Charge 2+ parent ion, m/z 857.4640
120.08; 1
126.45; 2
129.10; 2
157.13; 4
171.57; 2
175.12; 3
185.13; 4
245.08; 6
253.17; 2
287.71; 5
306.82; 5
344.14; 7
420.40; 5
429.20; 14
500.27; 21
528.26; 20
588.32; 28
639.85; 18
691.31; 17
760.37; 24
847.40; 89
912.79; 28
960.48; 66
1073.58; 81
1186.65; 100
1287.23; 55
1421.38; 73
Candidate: AIEDVLILSGDHLYR (prob. 99%)
Mods: none
Theoretical neutral mass: 1712.9097 Da
Error: +2.2 ppm
Share of listed intensity explained: 67%
Protein match: Glucose-1-phosphate adenylyltransferase (CHLRE_13g567950v5, A0A2K3CZF3)
Residues: 197-211
Precursor neutral mass: 1712.913 Da
Peak identities: 175.12: y1; 588.32: y4; 760.37: y6; 847.40: y7; 960.48: y8; 1073.58: y9; 1186.65: y10; 185.13: b2; 429.20: b4; 528.26: b5; 157.13: a2; 500.27: a5; 245.08: internal-ED

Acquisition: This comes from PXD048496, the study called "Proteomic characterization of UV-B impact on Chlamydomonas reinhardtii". The sample is from Chlamydomonas reinhardtii. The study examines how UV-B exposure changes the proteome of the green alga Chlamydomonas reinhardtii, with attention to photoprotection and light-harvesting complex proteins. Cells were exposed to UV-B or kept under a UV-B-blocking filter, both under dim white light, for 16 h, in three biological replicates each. Sample details: material: cells, membrane-enriched pellet; treatment: UV-B; time: 16 h; medium: High Salt Medium. Proteolytic enzyme: trypsin. Analysis was carried out on Q Exactive HF.